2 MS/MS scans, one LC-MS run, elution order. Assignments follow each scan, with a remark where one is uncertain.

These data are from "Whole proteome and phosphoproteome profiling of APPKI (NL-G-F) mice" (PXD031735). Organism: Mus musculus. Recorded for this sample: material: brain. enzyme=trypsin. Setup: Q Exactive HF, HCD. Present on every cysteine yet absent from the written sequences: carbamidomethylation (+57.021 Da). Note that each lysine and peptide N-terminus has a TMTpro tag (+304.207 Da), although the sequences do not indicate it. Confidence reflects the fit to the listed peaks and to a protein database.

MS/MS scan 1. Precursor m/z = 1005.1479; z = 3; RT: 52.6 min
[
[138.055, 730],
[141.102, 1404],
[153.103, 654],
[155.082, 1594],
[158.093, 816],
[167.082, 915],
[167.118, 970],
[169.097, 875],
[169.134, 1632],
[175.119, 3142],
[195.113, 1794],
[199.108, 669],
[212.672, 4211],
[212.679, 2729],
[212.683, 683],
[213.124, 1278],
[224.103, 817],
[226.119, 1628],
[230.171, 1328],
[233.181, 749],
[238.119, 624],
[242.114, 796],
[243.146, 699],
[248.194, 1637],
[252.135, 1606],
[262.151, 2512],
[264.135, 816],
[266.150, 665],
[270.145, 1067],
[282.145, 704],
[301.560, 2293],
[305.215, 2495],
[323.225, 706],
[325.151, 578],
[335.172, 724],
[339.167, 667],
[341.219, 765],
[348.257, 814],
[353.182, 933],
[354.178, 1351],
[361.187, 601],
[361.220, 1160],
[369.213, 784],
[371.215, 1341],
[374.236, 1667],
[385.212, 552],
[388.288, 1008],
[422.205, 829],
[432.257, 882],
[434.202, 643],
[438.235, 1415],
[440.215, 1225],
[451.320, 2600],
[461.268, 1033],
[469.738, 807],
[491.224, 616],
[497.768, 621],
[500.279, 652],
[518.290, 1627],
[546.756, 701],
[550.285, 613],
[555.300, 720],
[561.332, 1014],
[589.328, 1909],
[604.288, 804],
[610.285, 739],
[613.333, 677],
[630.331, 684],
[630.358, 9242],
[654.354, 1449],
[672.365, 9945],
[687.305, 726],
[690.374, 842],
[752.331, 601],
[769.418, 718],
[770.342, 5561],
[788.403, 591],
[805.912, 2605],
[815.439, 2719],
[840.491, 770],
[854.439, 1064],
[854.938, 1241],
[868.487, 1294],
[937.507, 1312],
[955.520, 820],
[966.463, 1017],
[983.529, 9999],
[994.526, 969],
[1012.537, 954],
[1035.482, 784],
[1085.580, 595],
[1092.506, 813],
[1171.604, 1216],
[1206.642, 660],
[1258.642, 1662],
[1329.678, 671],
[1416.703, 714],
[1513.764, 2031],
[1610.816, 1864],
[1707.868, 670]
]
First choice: S[+79.9663]SGAT[+79.9663]PVSGPPPPSASSTPAGQPTAVSR at M+1
How sure: 0.70
Runners-up: SS[+79.9663]GAT[+79.9663]PVSGPPPPSASSTPAGQPTAVSR at M+1 (0.20)
Protein's organism: Mus musculus
Precursor neutral mass: 3012.422 Da (M+1 peak)
Explained peaks under the best match: y1-NH3 at 158.093 | y1 at 175.119 | internal SGP-H2O at 224.103 | internal PAG at 226.119 | internal SGP at 242.114 | internal GPP at 252.135 | y2 at 262.151 | internal PPS-H2O at 264.135 | internal TPA at 270.145 | internal PPS at 282.145 | cleaved tag at 305.215 | internal SGPP at 339.167 | internal PPSA at 353.182 | internal PAGQ at 354.178 | y3 at 361.220 | internal PTAV at 369.213 | y4 at 432.257 | internal PVSGP at 438.235 | internal PPSAS at 440.215 | b2-H3PO4 at 461.268 | b3-H3PO4 at 518.290 | b4-H3PO4 at 589.328 | y6-NH3 at 613.333 | y6 at 630.358 | b4 at 687.305 | b5-H3PO4 at 770.342 | y17++ at 805.912 | y8 at 815.439 | y18++ at 854.439 | y18++ M+1 at 854.938 | b7-H3PO4 at 966.463 | y10 at 983.529 | y12 at 1171.604 | y13 at 1258.642 | y14 at 1329.678 | y15 at 1416.703 | y16 at 1513.764 | y17 at 1610.816 | y18 at 1707.868

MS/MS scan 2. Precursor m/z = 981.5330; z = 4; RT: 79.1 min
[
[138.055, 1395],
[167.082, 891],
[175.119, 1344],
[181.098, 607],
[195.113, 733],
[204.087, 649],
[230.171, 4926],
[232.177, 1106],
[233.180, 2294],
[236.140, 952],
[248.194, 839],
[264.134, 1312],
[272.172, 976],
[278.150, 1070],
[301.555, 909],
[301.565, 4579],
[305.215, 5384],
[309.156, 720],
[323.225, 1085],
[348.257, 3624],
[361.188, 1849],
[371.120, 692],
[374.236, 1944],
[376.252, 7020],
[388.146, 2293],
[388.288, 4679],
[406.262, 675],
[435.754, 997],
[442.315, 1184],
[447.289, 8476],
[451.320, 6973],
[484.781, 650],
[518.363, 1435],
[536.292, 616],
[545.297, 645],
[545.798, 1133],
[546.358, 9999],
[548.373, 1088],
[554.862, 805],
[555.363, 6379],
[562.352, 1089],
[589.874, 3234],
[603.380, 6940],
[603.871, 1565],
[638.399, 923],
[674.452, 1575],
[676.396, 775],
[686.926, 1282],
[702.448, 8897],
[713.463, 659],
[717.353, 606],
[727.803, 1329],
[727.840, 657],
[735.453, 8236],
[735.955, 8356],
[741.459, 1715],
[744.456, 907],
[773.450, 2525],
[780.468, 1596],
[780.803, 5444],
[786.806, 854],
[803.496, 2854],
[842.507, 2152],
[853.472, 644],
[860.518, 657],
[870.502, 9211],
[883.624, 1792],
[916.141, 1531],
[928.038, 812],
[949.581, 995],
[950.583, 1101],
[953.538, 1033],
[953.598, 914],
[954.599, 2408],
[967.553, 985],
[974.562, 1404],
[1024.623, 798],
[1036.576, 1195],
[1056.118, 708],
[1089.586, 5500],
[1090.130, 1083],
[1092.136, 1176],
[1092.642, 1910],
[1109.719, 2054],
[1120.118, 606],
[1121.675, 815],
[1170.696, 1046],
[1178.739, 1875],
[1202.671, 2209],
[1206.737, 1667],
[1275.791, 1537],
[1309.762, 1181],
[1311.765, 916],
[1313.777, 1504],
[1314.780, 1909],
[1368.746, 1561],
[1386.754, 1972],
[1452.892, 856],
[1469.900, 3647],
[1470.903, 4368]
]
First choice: AAVGVTGNDITT[+79.9663]PPNKEPPPS[+79.9663]PEKK at M+2
How sure: 0.85
Runners-up: AAVGVTGNDIT[+79.9663]TPPNKEPPPS[+79.9663]PEKK at M+2 (0.15)
Monoisotopic mass: 3920.0844 Da
Protein's organism: Mus musculus
Precursor neutral mass: 3922.103 Da (M+2 peak)
Order not fixed by the main ion series: T11-S21, P22-E23
Explained peaks under the best match: internal PP at 195.113 | cleaved tag at 305.215 | internal PPN at 309.156 | a1 at 348.257 | b1 at 376.252 | internal TGND at 388.146 | y2++ at 442.315 | b2 at 447.289 | y1 at 451.320 | a3 at 518.363 | b3 at 546.358 | y4++ at 555.363 | internal KE at 562.352 | y5-H3PO4++ at 589.874 | b4 at 603.380 | y6-H3PO4++ at 638.399 | a5 at 674.452 | internal NKE at 676.396 | y7-H3PO4++ at 686.926 | b5 at 702.448 | y8-H3PO4++ at 735.453 | y8-H3PO4++ M+1 at 735.955 | internal PPNK at 741.459 | internal PNKE at 773.450 | b6 at 803.496 | b7-H2O at 842.507 | b7 at 860.518 | internal PPNKE at 870.502 | y2 at 883.624 | internal PPNKEP at 967.553 | b8 at 974.562 | y10-H2O++ at 1056.118 | b9 at 1089.586 | y4 at 1109.719 | y12-H3PO4++ at 1121.675 | y5-H3PO4 at 1178.739 | b10 at 1202.671 | y6-H3PO4 at 1275.791 | b12-H3PO4 at 1386.754 | y8-H3PO4 at 1469.900 | y8-H3PO4 M+1 at 1470.903